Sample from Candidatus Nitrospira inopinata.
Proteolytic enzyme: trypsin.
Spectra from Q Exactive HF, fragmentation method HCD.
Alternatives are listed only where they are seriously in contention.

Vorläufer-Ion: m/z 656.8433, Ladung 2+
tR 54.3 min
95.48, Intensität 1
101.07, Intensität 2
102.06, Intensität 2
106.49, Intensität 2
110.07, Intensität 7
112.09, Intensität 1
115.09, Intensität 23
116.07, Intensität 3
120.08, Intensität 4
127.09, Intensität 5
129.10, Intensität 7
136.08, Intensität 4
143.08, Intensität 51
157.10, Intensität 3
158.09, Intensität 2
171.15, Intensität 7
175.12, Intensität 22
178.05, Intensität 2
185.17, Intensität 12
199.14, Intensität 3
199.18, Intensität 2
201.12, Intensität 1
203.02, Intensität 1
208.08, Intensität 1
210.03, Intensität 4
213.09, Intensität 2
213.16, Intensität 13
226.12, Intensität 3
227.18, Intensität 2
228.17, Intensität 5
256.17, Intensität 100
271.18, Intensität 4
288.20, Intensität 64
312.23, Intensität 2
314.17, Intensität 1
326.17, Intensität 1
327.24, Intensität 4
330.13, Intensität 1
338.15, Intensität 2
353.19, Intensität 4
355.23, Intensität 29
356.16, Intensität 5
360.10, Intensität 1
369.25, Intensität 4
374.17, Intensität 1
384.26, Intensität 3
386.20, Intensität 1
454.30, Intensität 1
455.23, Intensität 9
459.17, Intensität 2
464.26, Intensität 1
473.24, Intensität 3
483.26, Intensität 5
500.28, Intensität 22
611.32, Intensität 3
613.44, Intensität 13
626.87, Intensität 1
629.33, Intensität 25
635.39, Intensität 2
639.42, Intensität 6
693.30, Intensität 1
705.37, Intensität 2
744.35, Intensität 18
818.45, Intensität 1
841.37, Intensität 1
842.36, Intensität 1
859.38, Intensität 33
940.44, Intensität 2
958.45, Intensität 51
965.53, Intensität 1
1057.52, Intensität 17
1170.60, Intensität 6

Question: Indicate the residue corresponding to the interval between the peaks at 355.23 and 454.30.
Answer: The observed gap, 99.07, agrees with the residue mass of valine (V), 99.07.

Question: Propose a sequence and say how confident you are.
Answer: [Carbamyl]-VLVVDDEPDIR (strong, 90%)

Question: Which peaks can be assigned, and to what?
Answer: [(175.12, "y1"), (288.20, "y2"), (500.28, "y4"), (629.33, "y5"), (744.35, "y6"), (859.38, "y7"), (958.45, "y8"), (1057.52, "y9"), (1170.60, "y10"), (143.08, "b1"), (256.17, "b2"), (355.23, "b3"), (454.30, "b4"), (158.09, "y1-17"), (271.18, "y2-17"), (386.20, "y3-17"), (483.26, "y4-17"), (611.32, "y5-18"), (841.37, "y7-18"), (842.36, "y7-17"), (940.44, "y8-18"), (115.09, "a1"), (228.17, "a2"), (327.24, "a3"), (171.15, "int(VV-28)"), (185.17, "int(LV-28)"), (199.14, "int(VV)"), (213.09, "int(PD)"), (213.16, "int(LV)"), (312.23, "int(LVV)"), (314.17, "int(VVD)"), (326.17, "int(PDI)"), (330.13, "int(VDD)"), (360.10, "int(DDE)"), (459.17, "int(VDDE)"), (102.06, "imm. E"), (112.09, "imm. R-17")]

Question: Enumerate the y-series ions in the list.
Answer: y1, y2, y4, y5, y6, y7, y8, y9 and y10.

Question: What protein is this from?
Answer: Putative Response regulator, CheY-like (NITINOP_1548, A0A0S4KVV2), residues 19 to 29.

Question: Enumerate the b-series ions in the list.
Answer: b1, b2, b3 and b4.

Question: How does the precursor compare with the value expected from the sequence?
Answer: Error in ppm: +3.8 (calculated m/z 656.8408).